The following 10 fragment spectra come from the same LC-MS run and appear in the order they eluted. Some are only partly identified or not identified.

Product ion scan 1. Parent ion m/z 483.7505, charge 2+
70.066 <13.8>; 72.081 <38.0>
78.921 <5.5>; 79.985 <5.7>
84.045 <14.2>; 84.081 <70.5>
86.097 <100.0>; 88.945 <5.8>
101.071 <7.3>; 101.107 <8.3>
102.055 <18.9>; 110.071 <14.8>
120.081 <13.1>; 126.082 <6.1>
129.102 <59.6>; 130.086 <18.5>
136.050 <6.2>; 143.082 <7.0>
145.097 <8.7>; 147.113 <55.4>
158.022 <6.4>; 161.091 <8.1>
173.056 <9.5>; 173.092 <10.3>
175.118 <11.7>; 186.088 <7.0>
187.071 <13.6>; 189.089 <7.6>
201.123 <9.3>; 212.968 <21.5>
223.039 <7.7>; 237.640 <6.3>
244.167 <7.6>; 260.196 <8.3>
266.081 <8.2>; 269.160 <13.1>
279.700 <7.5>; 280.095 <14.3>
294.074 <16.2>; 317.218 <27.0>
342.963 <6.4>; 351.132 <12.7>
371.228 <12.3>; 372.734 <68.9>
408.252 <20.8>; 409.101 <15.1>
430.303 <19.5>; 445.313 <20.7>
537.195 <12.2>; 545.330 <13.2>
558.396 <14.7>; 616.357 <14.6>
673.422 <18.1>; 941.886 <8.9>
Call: unassigned

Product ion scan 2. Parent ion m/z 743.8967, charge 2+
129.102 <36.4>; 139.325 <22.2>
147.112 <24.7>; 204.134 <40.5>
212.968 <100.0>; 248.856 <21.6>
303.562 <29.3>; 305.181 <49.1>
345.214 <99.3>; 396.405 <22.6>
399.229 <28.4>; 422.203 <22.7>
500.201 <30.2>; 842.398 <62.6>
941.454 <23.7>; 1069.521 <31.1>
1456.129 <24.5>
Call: RLQ(deam)GEGAEVQLTGK
Probability correct: 95%
Close rivals: none found
Elemental formula: C62H107N19O23 | Error: +0.1 ppm | Explained intensity: 44% | Stretches of unproven order: R1-Q3, G4-E8
Labelled peaks: b8 842.398 | y3 305.181 | y2 204.134 | y1-H2O 129.102 | b10 1069.521 | b3 399.229 | y1 147.112 | b9 941.454

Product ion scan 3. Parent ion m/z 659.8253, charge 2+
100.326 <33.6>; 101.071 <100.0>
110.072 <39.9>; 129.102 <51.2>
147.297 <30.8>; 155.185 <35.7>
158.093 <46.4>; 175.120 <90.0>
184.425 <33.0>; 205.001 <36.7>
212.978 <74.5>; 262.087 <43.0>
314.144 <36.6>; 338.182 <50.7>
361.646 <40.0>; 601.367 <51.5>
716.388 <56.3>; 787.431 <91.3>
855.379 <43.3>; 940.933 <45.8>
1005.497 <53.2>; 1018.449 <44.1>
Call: NAQAM(ox)AN(deam)ALLER
Probability correct: 90%
Close rivals: none found
Elemental formula: C53H91N17O20S | Error: +1.0 ppm | Explained intensity: 47% | Stretches of unproven order: N1-Q3, A4-M5, A8-E11
Labelled peaks: imm Q 101.071 | y7 787.431 | y1 175.120 | y6 716.388 | y9 1005.497 | y5 601.367 | a2 158.093 | b3 314.144

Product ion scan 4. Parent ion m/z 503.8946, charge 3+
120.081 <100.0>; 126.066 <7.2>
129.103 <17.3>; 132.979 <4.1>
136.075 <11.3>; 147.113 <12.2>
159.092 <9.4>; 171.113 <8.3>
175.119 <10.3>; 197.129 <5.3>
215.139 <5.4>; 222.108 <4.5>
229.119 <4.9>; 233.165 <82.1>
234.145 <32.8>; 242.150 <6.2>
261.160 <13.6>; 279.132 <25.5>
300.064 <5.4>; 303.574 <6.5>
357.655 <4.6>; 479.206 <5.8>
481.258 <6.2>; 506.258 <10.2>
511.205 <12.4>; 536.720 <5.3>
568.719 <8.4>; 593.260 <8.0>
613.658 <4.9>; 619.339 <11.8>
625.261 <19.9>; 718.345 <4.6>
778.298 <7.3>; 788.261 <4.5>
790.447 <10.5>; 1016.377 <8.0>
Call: FILDGWH(ox)EM(ox)DSK
Probability correct: 45%
Close rivals: FILDGW(ox)HEM(ox)DSK (prob. 15%)
Positional isomers that this scan does not fully resolve.
Labelled peaks, assuming the first: imm F 120.081 | a2 233.165 | y2 234.145 | y1-H2O 129.103 | b2 261.160 | y8^2+ 511.205 | y1 147.113 | imm W 159.092 | y9^2+ 568.719 | y6 778.298 | y8-CH4SO^2+ 479.206 | y9-CH4SO^2+ 536.720 | int LD 229.119

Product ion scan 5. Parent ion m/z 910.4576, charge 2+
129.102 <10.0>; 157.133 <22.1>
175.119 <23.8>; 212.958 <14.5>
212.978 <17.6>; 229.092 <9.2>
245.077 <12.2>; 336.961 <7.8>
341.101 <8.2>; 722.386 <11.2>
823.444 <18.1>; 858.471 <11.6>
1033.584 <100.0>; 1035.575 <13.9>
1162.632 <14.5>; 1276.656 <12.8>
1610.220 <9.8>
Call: AIDENNEPITC(pam)FLIR picked at isotope +1
Probability correct: 90%
Close rivals: none found
Elemental formula: C79H127N21O26S | Explained intensity: 67% | Stretches of unproven order: A1-N5, P8-I9, T10-I14
Labelled peaks: y8 1033.584 | y1 175.119 | a2 157.133 | y6 823.444 | y9 1162.632 | y10 1276.656 | int DE 245.077 | int NN 229.092

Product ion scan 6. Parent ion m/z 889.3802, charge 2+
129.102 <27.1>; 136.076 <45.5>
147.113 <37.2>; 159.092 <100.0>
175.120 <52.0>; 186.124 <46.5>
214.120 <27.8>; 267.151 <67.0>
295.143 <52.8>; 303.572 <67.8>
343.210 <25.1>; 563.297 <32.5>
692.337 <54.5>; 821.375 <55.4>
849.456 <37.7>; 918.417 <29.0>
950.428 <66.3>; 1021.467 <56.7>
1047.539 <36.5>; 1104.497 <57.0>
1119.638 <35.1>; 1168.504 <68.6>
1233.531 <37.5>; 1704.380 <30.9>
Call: FFWEM(ox)AEEEGW(diox)IR
Probability correct: 85%
Close rivals: none found
Elemental formula: C82H108N18O25S | Error: +0.3 ppm | Explained intensity: 58% | Stretches of unproven order: W3-E4, G10-I12
Labelled peaks: imm W 159.092 | y9 1168.504 | a2 267.151 | y7 950.428 | y9-CH4SO 1104.497 | y8 1021.467 | y6 821.375 | y5 692.337 | b2 295.143 | y1 175.120 | y4 563.297

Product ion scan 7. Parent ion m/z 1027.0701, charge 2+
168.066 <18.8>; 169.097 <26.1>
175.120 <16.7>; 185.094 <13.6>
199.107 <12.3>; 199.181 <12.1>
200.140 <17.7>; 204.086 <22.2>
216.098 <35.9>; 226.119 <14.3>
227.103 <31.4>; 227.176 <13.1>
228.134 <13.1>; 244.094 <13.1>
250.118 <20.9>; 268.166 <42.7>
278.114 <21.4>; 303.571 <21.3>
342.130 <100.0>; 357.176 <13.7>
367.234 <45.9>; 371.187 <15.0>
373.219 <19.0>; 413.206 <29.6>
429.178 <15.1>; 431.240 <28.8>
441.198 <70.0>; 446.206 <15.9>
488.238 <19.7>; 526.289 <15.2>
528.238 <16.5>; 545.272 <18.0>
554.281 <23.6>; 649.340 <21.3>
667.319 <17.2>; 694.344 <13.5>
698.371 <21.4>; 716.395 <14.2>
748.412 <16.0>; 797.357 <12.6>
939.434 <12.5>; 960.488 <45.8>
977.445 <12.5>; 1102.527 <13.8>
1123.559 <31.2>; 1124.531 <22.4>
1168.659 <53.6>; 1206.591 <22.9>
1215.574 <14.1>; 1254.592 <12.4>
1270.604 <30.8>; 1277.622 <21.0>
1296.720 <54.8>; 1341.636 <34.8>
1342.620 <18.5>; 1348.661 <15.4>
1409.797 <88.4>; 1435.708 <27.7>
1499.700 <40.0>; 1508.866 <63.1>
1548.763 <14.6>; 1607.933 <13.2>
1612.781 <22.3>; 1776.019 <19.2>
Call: NYPAVVIQE(me)PLVLTEPTR
Probability correct: 85%
Close rivals: none found
Elemental formula: C94H153N23O28 | Error: +0.1 ppm | Explained intensity: 33% | Stretches of unproven order: N1-Y2, P3-A4, E9-V12, L13-E15, P16-T17
Labelled peaks: y12 1409.797 | y13 1508.866 | y11 1296.720 | y10 1168.659 | int PAVV 367.234 | int PAV 268.166 | b2 278.114 | a2 250.118 | y16 1776.019 | y3 373.219 | b5 545.272 | y1 175.120 | b5-NH3 528.238 | b4 446.206 | b4-NH3 429.178 | y6 716.395 | y14 1607.933

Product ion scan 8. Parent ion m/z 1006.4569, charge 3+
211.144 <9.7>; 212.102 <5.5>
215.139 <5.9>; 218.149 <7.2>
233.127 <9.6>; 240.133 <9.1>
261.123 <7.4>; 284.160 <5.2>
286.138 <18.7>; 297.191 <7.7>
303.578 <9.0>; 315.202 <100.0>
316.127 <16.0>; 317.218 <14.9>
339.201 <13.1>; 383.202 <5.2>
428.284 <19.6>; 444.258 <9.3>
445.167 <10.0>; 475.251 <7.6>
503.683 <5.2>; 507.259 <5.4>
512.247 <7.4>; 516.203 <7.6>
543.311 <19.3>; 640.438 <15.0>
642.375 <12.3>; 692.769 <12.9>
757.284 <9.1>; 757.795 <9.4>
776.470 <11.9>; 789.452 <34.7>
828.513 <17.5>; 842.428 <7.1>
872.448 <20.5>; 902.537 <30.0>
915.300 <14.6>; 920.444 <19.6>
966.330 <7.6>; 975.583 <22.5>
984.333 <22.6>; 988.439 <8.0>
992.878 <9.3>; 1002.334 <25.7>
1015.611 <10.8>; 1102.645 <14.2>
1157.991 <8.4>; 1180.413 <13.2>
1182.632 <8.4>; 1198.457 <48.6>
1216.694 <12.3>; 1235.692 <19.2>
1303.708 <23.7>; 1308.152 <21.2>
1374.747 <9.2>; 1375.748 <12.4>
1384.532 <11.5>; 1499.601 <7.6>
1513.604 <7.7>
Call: ENC(pam)HC(pam)GESPVWEEASNSLLFVDIPAK picked at isotope +1
Probability correct: 80%
Close rivals: ENC(pam)HC(pam)GESPVWEEASN(deam)SLLFVDIPAK (prob. 10%)
Deamidation and a 13C precursor both add about 1 Da.
Labelled peaks, assuming the first: y3 315.202 | b10 1198.457 | y7 789.452 | y8 902.537 | b8 1002.334 | y12 1303.708 | b8-H2O 984.333 | y4 428.284 | y5 543.311 | int WE 316.127 | b7 915.300 | y10 1102.645 | b11^2+ 692.769 | y13 isotope 1375.748 | y6 642.375 | y11 1216.694 | b11 1384.532 | y9 1015.611 | int WEE 445.167 | int IP 211.144 | b17-NH3^2+ 992.878 | y13 1374.747 | b12^2+ 757.284 | y3-H2O 297.191 | int LFVD 475.251 | int WEEA 516.203 | int PVWE 512.247 | y2 218.149 | int SPV 284.160

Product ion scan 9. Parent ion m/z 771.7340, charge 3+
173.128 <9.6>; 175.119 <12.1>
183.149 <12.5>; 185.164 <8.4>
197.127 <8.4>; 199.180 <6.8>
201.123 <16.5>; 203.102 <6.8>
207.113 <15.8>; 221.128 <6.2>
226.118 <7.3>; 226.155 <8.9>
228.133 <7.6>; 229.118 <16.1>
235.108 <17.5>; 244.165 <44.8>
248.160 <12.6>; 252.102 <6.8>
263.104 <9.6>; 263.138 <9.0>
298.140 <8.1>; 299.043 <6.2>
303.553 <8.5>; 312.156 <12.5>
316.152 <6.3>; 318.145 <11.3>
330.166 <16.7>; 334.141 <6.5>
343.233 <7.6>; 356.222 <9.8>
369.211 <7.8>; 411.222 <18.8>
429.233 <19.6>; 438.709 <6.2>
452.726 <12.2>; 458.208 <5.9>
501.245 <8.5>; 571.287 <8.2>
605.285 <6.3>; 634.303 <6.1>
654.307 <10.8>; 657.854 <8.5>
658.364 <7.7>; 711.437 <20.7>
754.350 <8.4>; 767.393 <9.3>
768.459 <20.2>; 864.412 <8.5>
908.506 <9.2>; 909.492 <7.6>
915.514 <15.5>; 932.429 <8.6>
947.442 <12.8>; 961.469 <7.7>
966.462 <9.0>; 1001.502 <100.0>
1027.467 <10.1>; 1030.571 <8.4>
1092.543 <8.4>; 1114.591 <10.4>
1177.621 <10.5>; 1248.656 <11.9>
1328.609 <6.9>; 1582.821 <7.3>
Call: AYTASLGETAVAFDFGPLSAVPK picked at isotope +1
Probability correct: 90%
Close rivals: none found
Elemental formula: C107H162N24O33 | Explained intensity: 27% | Stretches of unproven order: A1-Y2, T3-V11, F13-F15, P17-A20, P22-K23
Labelled peaks: y2 244.165 | y7 711.437 | y8 768.459 | b2 235.108 | a2 207.113 | b10-H2O 947.442 | y12 1248.656 | b3-H2O 318.145 | y11 1177.621 | y7^2+ 356.222 | y2-H2O 226.155 | int PLSA 369.211 | y3 343.233 | int AFD 334.141

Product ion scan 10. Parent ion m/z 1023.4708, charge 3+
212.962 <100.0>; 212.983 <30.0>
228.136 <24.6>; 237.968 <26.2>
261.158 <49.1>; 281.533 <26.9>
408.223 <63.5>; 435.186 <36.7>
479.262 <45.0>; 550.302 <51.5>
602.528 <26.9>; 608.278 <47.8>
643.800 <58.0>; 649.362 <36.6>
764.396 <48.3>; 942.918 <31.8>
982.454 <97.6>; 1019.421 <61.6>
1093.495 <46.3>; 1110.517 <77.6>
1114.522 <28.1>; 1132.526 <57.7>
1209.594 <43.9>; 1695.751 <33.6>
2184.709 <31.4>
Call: VGTDM(ox)LEEQITAFDEYVQSMDVAAFNK picked at isotope +1
Probability correct: 90%
Close rivals: none found
Elemental formula: C133H203N31O48S2 | Explained intensity: 68% | Stretches of unproven order: V1-Q9, T11-E15, S19-M20, N26-K27
Labelled peaks: y9 982.454 | y10 1110.517 | y3 408.223 | b9 1019.421 | b10 1132.526 | y5 550.302 | y2 261.158 | y7 764.396 | y10-NH3 1093.495 | y4 479.262 | y11 1209.594 | int TAFD 435.186 | y6 649.362 | b15 1695.751 | b10-H2O 1114.522 | int VQ 228.136

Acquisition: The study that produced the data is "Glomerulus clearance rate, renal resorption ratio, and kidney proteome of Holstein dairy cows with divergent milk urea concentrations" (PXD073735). Biological source: Bos taurus. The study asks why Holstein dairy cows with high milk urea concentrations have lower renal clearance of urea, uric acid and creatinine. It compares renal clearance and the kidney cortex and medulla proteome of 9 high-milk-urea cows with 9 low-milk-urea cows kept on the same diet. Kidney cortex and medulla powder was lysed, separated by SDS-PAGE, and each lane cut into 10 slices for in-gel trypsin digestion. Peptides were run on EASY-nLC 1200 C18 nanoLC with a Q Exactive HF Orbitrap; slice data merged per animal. The sample: strain: German Holstein; material: kidney cortex and medulla; medium: total mixed ration, 15% crude protein. Peptides were produced with trypsin as the protease. Spectra were acquired on Q Exactive HF.